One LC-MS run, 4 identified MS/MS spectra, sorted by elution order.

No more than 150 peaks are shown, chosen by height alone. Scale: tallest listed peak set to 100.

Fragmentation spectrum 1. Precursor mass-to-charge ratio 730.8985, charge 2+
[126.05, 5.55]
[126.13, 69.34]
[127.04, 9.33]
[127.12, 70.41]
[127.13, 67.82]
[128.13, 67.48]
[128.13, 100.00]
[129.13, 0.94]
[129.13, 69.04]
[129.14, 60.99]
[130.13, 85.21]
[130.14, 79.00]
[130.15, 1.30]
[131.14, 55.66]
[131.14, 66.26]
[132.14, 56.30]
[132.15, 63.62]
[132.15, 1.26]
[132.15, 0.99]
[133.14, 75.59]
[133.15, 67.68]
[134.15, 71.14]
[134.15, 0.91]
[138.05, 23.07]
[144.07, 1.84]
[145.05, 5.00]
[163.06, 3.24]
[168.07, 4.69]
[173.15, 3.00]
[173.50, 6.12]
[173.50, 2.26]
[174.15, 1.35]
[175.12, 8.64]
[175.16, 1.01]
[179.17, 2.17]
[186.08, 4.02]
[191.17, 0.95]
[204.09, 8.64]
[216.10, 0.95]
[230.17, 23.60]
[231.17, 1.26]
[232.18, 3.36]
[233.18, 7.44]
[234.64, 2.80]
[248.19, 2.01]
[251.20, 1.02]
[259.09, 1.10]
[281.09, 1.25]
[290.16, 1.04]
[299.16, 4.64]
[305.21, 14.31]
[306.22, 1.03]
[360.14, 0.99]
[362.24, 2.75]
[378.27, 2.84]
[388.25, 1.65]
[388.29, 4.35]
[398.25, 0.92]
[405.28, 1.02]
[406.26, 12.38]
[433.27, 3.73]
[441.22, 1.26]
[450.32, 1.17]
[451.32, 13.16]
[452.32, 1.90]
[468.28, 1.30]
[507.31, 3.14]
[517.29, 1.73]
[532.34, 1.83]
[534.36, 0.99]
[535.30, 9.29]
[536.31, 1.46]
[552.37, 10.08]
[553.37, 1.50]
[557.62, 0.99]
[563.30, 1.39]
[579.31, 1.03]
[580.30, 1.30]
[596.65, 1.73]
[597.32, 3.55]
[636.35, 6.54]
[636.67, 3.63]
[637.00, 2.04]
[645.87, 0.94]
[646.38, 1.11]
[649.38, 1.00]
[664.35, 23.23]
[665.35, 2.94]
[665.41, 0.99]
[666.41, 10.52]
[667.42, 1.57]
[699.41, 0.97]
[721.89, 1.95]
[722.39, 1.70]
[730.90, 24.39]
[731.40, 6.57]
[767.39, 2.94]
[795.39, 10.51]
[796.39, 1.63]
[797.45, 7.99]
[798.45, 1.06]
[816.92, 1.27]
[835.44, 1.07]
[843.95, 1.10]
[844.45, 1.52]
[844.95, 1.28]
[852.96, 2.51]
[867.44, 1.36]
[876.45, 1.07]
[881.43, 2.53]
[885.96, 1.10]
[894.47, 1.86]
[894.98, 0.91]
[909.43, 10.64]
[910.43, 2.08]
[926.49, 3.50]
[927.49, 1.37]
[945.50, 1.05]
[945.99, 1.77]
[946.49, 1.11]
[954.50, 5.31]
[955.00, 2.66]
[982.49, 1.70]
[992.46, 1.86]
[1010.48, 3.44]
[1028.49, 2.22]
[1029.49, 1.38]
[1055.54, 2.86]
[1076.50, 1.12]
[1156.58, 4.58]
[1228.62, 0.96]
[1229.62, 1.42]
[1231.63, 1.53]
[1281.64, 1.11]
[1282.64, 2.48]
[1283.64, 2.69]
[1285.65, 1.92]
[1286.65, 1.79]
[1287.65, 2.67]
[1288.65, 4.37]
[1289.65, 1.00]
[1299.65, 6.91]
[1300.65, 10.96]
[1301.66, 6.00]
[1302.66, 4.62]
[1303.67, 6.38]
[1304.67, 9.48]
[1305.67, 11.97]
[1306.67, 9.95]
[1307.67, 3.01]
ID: (tmtpro)-TEEMNTK(tmtpro)
Confidence: 0.99
Lower-ranked matches: none
Mass error: -0.9 ppm
Ions assigned: y1 +K(tmtpro) at 451.32 | y2 +T at 552.37 | y3 +N at 666.41 | y4 +M at 797.45 | y5 +E at 926.49 | y6 +E at 1055.54 | b1 +(tmtpro)-T at 406.26 | b2 +E at 535.30 | b3 +E at 664.35 | b4 +M at 795.39 | b5 +N at 909.43 | b6 +T at 1010.48 | y2-18 at 534.36 | y3-17 at 649.38 | b2-18 at 517.29 | b6-18 at 992.46 | a1 at 378.27 | a2 at 507.31 | a3 at 636.35 | a4 at 767.39 | a5 at 881.43 | a6 at 982.49 | prec-18(2+) at 721.89 | prec(2+) at 730.90 | intact tag at 305.21 | reporter ion at 126.13 | reporter ion at 127.12 | reporter ion at 127.13 | reporter ion at 128.13 | reporter ion at 128.13 | reporter ion at 129.13 | reporter ion at 129.13 | reporter ion at 129.14 | reporter ion at 130.13 | reporter ion at 130.14 | reporter ion at 130.15 | reporter ion at 131.14 | reporter ion at 131.14 | reporter ion at 132.14 | reporter ion at 132.15 | reporter ion at 132.15 | reporter ion at 132.15 | reporter ion at 133.14 | reporter ion at 133.15 | reporter ion at 134.15 | reporter ion at 134.15 | intact tag+i at 306.22 | y1+i at 452.32 | b2+i at 536.31 | y2+i at 553.37 | b3+i at 665.35 | y3+i at 667.42 | prec(2+)+i at 731.40 | b4+i at 796.39 | y4+i at 798.45 | b5+i at 910.43 | y5+i at 927.49

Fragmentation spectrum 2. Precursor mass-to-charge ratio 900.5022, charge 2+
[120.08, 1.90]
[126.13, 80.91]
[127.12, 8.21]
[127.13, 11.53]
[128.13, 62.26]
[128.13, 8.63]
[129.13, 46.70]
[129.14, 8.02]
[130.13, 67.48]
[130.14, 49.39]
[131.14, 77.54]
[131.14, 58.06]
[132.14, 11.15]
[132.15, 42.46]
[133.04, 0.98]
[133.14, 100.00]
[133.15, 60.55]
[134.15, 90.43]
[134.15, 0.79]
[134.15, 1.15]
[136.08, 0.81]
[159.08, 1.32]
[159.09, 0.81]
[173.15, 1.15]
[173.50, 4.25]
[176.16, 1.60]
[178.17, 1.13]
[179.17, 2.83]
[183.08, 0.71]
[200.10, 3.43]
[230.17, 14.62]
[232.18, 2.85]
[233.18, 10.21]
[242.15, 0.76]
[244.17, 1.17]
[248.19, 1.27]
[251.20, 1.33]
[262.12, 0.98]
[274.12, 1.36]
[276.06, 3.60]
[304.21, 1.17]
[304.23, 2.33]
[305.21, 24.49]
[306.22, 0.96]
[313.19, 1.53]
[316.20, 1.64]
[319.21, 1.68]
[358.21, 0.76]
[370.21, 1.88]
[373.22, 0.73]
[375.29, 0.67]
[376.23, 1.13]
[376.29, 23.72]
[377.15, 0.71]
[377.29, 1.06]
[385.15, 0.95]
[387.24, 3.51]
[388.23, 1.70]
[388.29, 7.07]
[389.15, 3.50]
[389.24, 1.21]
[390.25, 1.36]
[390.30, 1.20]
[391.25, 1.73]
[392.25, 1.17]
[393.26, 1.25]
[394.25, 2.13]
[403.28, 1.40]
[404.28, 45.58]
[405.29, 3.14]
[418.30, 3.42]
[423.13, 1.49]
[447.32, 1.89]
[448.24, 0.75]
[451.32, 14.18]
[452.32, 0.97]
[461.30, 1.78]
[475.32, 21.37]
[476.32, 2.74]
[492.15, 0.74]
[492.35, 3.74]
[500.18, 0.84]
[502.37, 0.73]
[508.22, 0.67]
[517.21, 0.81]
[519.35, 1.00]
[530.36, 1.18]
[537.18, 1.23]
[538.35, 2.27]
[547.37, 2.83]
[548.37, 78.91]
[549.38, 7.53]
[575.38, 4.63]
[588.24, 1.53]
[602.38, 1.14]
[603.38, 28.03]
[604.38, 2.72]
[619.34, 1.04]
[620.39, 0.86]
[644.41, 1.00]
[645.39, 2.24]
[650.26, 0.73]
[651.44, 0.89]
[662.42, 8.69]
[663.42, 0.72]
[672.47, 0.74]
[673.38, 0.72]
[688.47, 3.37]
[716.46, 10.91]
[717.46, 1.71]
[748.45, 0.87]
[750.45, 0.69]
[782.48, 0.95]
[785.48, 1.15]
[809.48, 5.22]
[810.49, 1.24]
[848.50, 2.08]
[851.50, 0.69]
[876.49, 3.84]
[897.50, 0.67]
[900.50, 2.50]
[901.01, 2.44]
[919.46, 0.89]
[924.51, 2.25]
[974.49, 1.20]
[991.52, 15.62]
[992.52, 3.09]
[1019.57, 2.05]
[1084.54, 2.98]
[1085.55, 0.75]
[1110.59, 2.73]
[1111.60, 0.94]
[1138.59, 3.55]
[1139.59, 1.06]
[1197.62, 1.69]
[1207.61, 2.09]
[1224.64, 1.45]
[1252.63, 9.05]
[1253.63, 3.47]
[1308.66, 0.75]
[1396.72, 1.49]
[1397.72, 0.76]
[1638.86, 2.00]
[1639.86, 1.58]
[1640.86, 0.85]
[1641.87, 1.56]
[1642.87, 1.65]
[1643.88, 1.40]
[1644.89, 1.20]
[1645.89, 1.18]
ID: (tmtpro)-VAQLC(cam)DFNPK(tmtpro)
Confidence: 0.99
Lower-ranked matches: none
Mass error: +0.1 ppm
Ions assigned: y1 +K(tmtpro) at 451.32 | y2 +P at 548.37 | y3 +N at 662.42 | y4 +F at 809.48 | y5 +D at 924.51 | y6 +C(cam) at 1084.54 | y7 +L at 1197.62 | y9 +AQ at 1396.72 | b1 +(tmtpro)-V at 404.28 | b2 +A at 475.32 | b3 +Q at 603.38 | b4 +L at 716.46 | b5 +C(cam) at 876.49 | b6 +D at 991.52 | b7 +F at 1138.59 | b8 +N at 1252.63 | y2-18 at 530.36 | y3-18 at 644.41 | y3-17 at 645.39 | y8-17 at 1308.66 | b6-17 at 974.49 | a1 at 376.29 | a2 at 447.32 | a3 at 575.38 | a4 at 688.47 | a5 at 848.50 | a7 at 1110.59 | a8 at 1224.64 | prec(2+) at 900.50 | AQ internal at 200.10 | QL internal at 242.15 | FN internal at 262.12 | LC(cam) internal at 274.12 | C(cam)D internal at 276.06 | AQL internal at 313.19 | DFN internal at 377.15 | LC(cam)D internal at 389.15 | C(cam)DF internal at 423.13 | QLC(cam)D internal at 517.21 | C(cam)DFN internal at 537.18 | imm F at 120.08 | imm C(cam) at 133.04 | intact tag at 305.21 | reporter ion at 126.13 | reporter ion at 127.12 | reporter ion at 127.13 | reporter ion at 128.13 | reporter ion at 128.13 | reporter ion at 129.13 | reporter ion at 129.14 | reporter ion at 130.13 | reporter ion at 130.14 | reporter ion at 131.14 | reporter ion at 131.14 | reporter ion at 132.14 | reporter ion at 132.15 | reporter ion at 133.14 | reporter ion at 133.15 | reporter ion at 134.15 | reporter ion at 134.15 | reporter ion at 134.15 | intact tag+i at 306.22 | a1+i at 377.29 | b1+i at 405.29 | y1+i at 452.32 | b2+i at 476.32 | y2+i at 549.38 | b3+i at 604.38 | y3+i at 663.42 | b4+i at 717.46 | y4+i at 810.49 | prec(2+)+i at 901.01 | b6+i at 992.52 | y6+i at 1085.55 | a7+i at 1111.60 | b7+i at 1139.59 | b8+i at 1253.63 | y9+i at 1397.72

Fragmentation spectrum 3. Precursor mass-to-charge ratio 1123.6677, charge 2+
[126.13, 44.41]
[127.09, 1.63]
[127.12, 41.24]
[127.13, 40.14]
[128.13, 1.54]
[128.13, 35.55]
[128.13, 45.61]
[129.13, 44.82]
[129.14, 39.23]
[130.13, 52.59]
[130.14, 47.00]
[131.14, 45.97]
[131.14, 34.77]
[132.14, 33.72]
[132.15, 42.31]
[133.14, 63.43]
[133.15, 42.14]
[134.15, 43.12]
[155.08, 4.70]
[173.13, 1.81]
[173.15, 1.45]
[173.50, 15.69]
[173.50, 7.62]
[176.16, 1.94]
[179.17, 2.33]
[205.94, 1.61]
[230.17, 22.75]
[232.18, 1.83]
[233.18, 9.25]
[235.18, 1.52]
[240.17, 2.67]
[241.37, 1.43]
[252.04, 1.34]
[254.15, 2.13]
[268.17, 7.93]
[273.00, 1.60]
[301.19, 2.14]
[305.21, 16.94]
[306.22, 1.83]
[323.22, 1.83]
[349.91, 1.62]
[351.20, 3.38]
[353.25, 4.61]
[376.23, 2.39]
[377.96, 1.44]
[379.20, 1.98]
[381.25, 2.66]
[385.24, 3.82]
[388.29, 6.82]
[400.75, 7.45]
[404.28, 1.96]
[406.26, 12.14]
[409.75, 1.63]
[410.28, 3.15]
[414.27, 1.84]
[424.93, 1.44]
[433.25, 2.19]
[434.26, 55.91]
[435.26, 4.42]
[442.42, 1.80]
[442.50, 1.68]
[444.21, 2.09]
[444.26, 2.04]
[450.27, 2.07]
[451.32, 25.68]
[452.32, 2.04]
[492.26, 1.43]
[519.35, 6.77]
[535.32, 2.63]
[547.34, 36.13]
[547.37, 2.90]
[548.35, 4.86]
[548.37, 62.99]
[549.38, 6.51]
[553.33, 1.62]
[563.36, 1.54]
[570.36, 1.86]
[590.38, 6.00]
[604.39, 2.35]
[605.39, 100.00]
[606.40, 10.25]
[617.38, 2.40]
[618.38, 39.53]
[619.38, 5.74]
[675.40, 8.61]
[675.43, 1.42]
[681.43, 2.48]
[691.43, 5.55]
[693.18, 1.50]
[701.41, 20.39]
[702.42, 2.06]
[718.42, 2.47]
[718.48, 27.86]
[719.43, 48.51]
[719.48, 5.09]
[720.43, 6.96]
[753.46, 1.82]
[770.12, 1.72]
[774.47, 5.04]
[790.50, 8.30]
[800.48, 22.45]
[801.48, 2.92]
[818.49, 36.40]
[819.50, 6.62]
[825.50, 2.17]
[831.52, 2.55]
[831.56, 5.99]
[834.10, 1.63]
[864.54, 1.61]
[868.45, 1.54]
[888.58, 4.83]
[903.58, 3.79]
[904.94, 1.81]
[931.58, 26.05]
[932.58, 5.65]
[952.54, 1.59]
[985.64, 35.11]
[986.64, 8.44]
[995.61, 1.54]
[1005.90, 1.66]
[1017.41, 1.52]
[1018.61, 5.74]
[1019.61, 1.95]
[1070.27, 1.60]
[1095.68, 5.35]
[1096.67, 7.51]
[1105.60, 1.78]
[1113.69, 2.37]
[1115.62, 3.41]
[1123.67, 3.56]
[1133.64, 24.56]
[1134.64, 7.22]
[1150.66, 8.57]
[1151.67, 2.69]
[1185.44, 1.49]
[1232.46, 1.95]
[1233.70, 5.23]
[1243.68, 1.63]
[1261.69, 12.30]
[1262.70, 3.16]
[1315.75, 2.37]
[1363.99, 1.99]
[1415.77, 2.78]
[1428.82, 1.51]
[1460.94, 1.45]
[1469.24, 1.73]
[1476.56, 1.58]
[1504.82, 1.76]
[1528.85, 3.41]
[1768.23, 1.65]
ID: (tmtpro)-ELATVLSDQPGLLGPK(tmtpro)
Confidence: 0.99
Lower-ranked matches: none
Mass error: +1.3 ppm
Ions assigned: y1 +K(tmtpro) at 451.32 | y2 +P at 548.37 | y3 +G at 605.39 | y4 +L at 718.48 | y5 +L at 831.56 | y6 +G at 888.58 | y7 +P at 985.64 | y8 +Q at 1113.69 | y10 +SD at 1315.75 | b1 +(tmtpro)-E at 434.26 | b2 +L at 547.34 | b3 +A at 618.38 | b4 +T at 719.43 | b5 +V at 818.49 | b6 +L at 931.58 | b7 +S at 1018.61 | b8 +D at 1133.64 | b9 +Q at 1261.69 | b11 +PG at 1415.77 | b12 +L at 1528.85 | y8-17 at 1096.67 | b4-18 at 701.41 | b5-18 at 800.48 | b8-18 at 1115.62 | b9-18 at 1243.68 | a1 at 406.26 | a2 at 519.35 | a3 at 590.38 | a4 at 691.43 | a5 at 790.50 | a6 at 903.58 | a9 at 1233.70 | prec(2+) at 1123.67 | PG-28 internal at 127.09 | PG internal at 155.08 | PGL internal at 268.17 | PGLL internal at 381.25 | LATV internal at 385.24 | LSDQ internal at 444.21 | PGLLGP internal at 535.32 | intact tag at 305.21 | reporter ion at 126.13 | reporter ion at 127.12 | reporter ion at 127.13 | reporter ion at 128.13 | reporter ion at 128.13 | reporter ion at 128.13 | reporter ion at 129.13 | reporter ion at 129.14 | reporter ion at 130.13 | reporter ion at 130.14 | reporter ion at 131.14 | reporter ion at 131.14 | reporter ion at 132.14 | reporter ion at 132.15 | reporter ion at 133.14 | reporter ion at 133.15 | reporter ion at 134.15 | intact tag+i at 306.22 | b1+i at 435.26 | y1+i at 452.32 | b2+i at 548.35 | y2+i at 549.38 | y3+i at 606.40 | b3+i at 619.38 | b4-18+i at 702.42 | y4+i at 719.48 | b4+i at 720.43 | b5-18+i at 801.48 | b5+i at 819.50 | b6+i at 932.58 | y7+i at 986.64 | b7+i at 1019.61 | b8+i at 1134.64 | b9+i at 1262.70

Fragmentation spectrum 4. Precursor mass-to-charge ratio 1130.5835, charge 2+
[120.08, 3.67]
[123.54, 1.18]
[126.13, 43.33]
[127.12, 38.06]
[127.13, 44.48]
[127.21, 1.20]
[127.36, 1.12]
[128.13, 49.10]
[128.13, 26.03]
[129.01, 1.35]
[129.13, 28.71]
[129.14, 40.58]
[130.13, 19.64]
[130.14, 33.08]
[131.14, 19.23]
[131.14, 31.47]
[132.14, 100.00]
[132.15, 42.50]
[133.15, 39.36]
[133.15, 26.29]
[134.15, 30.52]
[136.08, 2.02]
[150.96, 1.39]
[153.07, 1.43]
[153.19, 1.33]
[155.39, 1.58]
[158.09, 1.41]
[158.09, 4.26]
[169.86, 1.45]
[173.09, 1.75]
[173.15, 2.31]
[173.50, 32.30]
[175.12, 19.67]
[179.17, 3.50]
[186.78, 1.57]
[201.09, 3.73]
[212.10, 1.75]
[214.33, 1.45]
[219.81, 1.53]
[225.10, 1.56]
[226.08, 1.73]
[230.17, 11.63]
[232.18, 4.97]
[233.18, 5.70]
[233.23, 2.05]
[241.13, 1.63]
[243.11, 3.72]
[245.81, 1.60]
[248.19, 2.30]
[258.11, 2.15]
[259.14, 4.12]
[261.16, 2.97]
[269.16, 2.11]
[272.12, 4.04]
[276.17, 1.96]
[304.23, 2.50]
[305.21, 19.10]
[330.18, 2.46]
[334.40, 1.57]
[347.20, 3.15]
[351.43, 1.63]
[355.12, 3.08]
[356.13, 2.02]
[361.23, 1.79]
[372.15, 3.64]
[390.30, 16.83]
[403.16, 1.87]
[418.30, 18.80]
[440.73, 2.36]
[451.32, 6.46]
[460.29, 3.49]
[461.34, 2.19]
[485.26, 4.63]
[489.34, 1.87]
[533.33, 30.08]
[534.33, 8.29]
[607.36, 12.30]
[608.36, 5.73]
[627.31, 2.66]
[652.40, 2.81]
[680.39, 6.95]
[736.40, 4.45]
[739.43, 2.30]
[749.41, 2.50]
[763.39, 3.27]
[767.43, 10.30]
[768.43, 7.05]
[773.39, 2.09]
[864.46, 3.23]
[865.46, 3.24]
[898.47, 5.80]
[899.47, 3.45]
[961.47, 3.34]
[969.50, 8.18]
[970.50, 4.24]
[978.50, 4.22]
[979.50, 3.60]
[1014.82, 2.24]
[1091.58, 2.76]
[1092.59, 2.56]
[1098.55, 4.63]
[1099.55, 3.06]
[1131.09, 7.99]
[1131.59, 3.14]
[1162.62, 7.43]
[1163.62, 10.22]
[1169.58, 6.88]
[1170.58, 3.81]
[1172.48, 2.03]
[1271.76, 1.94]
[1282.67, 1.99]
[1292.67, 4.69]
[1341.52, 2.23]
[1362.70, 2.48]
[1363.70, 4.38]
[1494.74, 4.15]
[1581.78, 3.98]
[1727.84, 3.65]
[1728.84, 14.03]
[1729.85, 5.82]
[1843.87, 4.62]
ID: (tmtpro)-LDFSMAEALNQEFLATR
Confidence: 0.99
Lower-ranked matches: none
Mass error: -0.2 ppm
Ions assigned: y1 +R at 175.12 | y2 +T at 276.17 | y3 +A at 347.20 | y4 +L at 460.29 | y5 +F at 607.36 | y6 +E at 736.40 | y7 +Q at 864.46 | y8 +N at 978.50 | y9 +L at 1091.58 | y10 +A at 1162.62 | y12 +AE at 1362.70 | y15 +FSM at 1727.84 | b1 +(tmtpro)-L at 418.30 | b2 +D at 533.33 | b3 +F at 680.39 | b4 +S at 767.43 | b5 +M at 898.47 | b6 +A at 969.50 | b7 +E at 1098.55 | b8 +A at 1169.58 | b9 +L at 1282.67 | y1-17 at 158.09 | y2-17 at 259.14 | y3-17 at 330.18 | y8-17 at 961.47 | b4-18 at 749.41 | a1 at 390.30 | a3 at 652.40 | a4 at 739.43 | AT internal at 173.09 | AE internal at 201.09 | NQ internal at 243.11 | QE internal at 258.11 | FL internal at 261.16 | AEA internal at 272.12 | NQE internal at 372.15 | MAEA internal at 403.16 | imm F at 120.08 | intact tag at 305.21 | reporter ion at 126.13 | reporter ion at 127.12 | reporter ion at 127.13 | reporter ion at 128.13 | reporter ion at 128.13 | reporter ion at 129.13 | reporter ion at 129.14 | reporter ion at 130.13 | reporter ion at 130.14 | reporter ion at 131.14 | reporter ion at 131.14 | reporter ion at 132.14 | reporter ion at 132.15 | reporter ion at 133.15 | reporter ion at 133.15 | reporter ion at 134.15 | b2+i at 534.33 | y5+i at 608.36 | b4+i at 768.43 | y7+i at 865.46 | b5+i at 899.47 | b6+i at 970.50 | y8+i at 979.50 | y9+i at 1092.59 | b7+i at 1099.55 | y10+i at 1163.62 | b8+i at 1170.58

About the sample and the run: Sampled organism(s): Rattus norvegicus. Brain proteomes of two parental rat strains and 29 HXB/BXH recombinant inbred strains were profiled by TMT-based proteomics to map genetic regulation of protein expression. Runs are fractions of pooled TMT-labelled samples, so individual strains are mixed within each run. Experimental condition: material: whole brain. Enzyme: trypsin. Mass spectrometer: Orbitrap Fusion. Fragmentation method: HCD.